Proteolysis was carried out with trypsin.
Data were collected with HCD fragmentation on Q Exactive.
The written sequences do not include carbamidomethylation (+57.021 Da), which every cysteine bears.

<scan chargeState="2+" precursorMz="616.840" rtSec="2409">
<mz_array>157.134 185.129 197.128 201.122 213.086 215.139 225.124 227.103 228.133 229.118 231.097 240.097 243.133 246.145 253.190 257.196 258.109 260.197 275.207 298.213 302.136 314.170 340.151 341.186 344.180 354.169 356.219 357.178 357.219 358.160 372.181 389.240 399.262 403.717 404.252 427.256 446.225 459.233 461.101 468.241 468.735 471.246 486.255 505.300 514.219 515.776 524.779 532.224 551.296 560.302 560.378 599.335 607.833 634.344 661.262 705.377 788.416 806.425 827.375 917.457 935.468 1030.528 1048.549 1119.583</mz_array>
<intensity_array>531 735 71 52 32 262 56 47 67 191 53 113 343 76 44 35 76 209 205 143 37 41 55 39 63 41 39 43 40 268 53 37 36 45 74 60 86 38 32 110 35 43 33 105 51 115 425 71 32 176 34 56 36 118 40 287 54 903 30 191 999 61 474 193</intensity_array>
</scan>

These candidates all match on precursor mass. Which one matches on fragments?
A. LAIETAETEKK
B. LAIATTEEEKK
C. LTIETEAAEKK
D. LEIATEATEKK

Answer: A
Looking at matched b and y ions, we get 17 for A, 10 for B, 5 for C and 11 for D.

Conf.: very high
Marked peaks:
m/z 935.468: y8
m/z 806.425: y7
m/z 185.129: b2
m/z 157.134: a2
m/z 1048.549: y9
m/z 524.779: y9 2+
m/z 243.133: int. IE
m/z 705.377: y6
m/z 215.139: int. IE-CO
m/z 275.207: y2
m/z 1119.583: y10
m/z 917.457: y8-H2O
m/z 560.302: y10 2+
m/z 298.213: b3
m/z 634.344: y5
m/z 515.776: y9-H2O 2+
m/z 468.241: y8 2+
m/z 505.300: y4
m/z 404.252: y3
m/z 344.180: int. IET
m/z 1030.528: y9-H2O
m/z 427.256: b4
m/z 225.124: int. IE-H2O
m/z 599.335: b6
m/z 788.416: y7-H2O
m/z 231.097: int. ET
m/z 403.717: y7 2+
m/z 314.170: int. AIE
m/z 459.233: y8-H2O 2+
m/z 302.136: int. ETA
m/z 607.833: p-H2O 2+
m/z 399.262: a4
m/z 257.196: y2-H2O
m/z 551.296: y10-H2O 2+
m/z 213.086: int. ET-H2O